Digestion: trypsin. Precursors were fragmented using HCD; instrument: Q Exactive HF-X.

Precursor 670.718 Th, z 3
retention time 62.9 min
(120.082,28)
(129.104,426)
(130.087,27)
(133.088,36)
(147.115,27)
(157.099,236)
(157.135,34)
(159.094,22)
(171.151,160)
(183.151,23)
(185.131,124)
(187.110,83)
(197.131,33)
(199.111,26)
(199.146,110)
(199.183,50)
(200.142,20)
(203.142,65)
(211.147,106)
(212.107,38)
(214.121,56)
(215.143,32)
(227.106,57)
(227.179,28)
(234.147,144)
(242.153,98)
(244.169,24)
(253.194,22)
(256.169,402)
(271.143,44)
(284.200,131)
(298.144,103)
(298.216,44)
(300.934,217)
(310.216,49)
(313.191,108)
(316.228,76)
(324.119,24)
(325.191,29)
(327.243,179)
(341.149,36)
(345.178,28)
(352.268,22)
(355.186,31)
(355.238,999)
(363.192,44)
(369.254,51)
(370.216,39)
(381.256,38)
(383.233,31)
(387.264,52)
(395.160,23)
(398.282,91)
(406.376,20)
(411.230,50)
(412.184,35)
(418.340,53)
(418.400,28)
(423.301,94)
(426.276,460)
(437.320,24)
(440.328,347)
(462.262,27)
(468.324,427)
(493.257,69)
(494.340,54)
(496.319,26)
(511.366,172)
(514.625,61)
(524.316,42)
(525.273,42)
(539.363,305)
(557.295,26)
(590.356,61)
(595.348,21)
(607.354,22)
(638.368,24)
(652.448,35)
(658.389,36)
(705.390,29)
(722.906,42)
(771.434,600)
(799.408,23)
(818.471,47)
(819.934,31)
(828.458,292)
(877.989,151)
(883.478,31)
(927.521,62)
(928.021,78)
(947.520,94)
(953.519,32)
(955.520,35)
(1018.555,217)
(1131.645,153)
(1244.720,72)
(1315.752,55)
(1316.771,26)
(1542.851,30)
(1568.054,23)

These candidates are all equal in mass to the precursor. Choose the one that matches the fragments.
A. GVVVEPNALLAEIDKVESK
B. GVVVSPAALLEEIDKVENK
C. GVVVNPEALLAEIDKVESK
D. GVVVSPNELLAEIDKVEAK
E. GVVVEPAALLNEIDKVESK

Chosen: C (GVVVNPEALLAEIDKVESK).

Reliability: 0.99
Matched peaks:
129.104 → a2+
130.087 → y1-NH3+
147.115 → y1+
157.099 → b2+
157.135 → internal AL-CO
171.151 → internal VV-CO
185.131 → internal AL
199.111 → internal PE-CO
199.146 → internal VV
199.183 → internal LL-CO
212.107 → internal NP
214.121 → internal VN
227.106 → internal PE
227.179 → internal LL
234.147 → y2+
256.169 → b3+
298.144 → internal PEA
298.216 → internal VVV
313.191 → internal VVN
327.243 → a4+
341.149 → internal NPE
345.178 → y3-H2O+
355.238 → b4+
363.192 → y3+
369.254 → internal ALLA
411.230 → internal PEAL
412.184 → internal NPEA
462.262 → y4+
524.316 → internal PEALL
590.356 → y5+
595.348 → internal PEALLA
658.389 → y12++
705.390 → y6+
722.906 → y13++
771.434 → y14++
818.471 → y7+
819.934 → y15-NH3++
828.458 → y15++
877.989 → y16++
927.521 → y17++
928.021 → y17++ isotope
947.520 → y8+
1018.555 → y9+
1131.645 → y10+
1244.720 → y11+
1315.752 → y12+